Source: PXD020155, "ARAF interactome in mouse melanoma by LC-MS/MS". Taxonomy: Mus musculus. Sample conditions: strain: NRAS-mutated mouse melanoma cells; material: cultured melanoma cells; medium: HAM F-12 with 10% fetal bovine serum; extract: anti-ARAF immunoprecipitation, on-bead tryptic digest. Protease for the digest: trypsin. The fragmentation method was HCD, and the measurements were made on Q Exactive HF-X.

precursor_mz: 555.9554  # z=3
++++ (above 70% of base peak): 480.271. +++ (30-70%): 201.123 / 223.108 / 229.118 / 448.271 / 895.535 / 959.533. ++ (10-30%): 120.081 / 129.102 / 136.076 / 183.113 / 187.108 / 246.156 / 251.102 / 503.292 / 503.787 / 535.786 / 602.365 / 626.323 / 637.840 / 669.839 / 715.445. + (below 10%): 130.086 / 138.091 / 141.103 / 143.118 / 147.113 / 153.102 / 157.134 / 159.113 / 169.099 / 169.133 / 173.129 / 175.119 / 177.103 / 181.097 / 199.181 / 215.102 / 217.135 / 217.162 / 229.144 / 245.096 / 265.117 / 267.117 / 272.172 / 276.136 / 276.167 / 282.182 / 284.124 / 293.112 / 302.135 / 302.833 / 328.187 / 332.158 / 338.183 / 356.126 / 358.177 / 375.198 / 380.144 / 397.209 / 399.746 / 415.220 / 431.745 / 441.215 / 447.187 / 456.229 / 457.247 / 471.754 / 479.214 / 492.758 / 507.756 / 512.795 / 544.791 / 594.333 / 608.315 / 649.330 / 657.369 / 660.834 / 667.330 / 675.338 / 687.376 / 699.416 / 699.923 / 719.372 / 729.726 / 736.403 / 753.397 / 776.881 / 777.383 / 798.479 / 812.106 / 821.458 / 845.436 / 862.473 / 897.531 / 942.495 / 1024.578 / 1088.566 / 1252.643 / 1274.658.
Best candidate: LDVSYEPM(ox)IVKEAR, probability 99%
Modified residues: oxidation on M8
Chemical formula: C73H120N18O24S
Mass error: +0.0 ppm
Intensity explained: 77%
Cleavages seen: 13 of 13
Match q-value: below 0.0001
Organism: Mus musculus
Measured neutral mass: 1664.844 Da
Stretches of unproven order: none
Peak annotations:
175.12 y1
246.16 y2
375.20 y3
503.29 y4
602.37 y5
715.45 y6
862.47 y7
431.75 y7(2+)
959.53 y8
480.27 y8(2+)
1088.57 y9
544.79 y9(2+)
626.32 y10(2+)
669.84 y11(2+)
719.37 y12(2+)
776.88 y13(2+)
229.12 b2
328.19 b3
415.22 b4
798.48 y7-64
399.75 y7-64(2+)
895.54 y8-64
448.27 y8-64(2+)
471.75 y8-17(2+)
1024.58 y9-64
512.80 y9-64(2+)
535.79 y9-18(2+)
637.84 y11-64(2+)
660.83 y11-18(2+)
687.38 y12-64(2+)
397.21 b4-18
201.12 a2
159.11 int(VS-28)
169.10 int(VS-18)
187.11 int(VS)
215.10 int(DV)
223.11 int(SY-28)
245.10 int(PM(ox))
251.10 int(SY)
265.12 int(YE-28)
284.12 int(DVS-18)
293.11 int(YE)
302.14 int(DVS)
358.18 int(PM(ox)I)
380.14 int(SYE)
457.25 int(PM(ox)IV)
479.21 int(VSYE)
136.08 immonium Y
777.38 y13(2+) iso1